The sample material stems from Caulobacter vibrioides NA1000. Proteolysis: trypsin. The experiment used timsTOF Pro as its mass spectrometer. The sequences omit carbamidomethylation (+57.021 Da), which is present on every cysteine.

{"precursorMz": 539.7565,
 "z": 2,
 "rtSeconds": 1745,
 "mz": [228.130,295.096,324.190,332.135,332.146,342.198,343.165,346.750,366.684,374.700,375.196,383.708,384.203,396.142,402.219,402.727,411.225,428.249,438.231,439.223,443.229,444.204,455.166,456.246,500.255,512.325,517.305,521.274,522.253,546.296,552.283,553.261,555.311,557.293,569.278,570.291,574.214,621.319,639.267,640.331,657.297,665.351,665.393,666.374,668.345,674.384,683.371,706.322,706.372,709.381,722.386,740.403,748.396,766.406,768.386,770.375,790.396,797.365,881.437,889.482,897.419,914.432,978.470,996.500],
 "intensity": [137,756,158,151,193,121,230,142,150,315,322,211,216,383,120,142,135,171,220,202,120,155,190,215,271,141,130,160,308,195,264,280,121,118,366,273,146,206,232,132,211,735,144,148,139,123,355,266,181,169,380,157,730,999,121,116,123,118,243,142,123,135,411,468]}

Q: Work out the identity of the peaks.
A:
295.096  y2 +M(+15.99)E
396.142  y3 +T
456.246  b4
570.291  b5 +N
683.371  b6 +L
332.146  y3-CH4SO
324.190  b3-NH3
438.231  b4-H2O
439.223  b4-NH3
552.283  b5-H2O
553.261  b5-NH3
665.351  b6-H2O
766.406  b7-H2O
914.432  b8-NH3
428.249  a4

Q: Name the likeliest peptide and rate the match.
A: QVLDNLTM(+15.99)E (99%)

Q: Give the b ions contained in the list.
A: b4, b5 and b6.